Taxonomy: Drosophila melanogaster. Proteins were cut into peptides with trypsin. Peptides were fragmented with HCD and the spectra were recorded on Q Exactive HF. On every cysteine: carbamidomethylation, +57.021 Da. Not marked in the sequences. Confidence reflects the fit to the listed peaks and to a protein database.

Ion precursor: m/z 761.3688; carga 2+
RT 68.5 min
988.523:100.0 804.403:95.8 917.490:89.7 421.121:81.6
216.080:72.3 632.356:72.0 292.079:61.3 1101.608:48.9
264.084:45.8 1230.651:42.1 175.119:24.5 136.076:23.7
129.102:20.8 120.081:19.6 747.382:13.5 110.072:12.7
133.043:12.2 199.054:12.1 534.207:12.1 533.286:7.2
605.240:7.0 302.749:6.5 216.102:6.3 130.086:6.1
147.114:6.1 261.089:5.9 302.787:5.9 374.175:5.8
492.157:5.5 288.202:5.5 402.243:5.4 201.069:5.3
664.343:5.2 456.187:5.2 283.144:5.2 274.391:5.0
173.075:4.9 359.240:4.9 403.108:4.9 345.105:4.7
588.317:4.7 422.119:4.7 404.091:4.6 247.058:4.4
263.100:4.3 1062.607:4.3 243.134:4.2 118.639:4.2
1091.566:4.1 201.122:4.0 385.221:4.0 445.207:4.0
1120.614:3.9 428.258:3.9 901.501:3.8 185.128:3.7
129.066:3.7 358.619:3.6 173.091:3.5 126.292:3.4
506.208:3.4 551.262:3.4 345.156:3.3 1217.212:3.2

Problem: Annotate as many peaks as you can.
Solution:
y1 175.12
y2 288.20
y3 402.24
y4 533.29
y5 632.36
y6 747.38
y7 804.40
y8 917.49
y9 988.52
y10 1101.61
y11 1230.65
b2 292.08
b3 421.12
b4 534.21
b5 605.24
y3-NH3 385.22
b3-H2O 403.11
a1 133.04
a2 264.08
a4 506.21
internal-LA 185.13
internal-EL 243.13
internal-ME 261.09
internal-VMN 345.16
internal-MEL 374.18

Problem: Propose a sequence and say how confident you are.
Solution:
- CMELALGDVMNIR: firm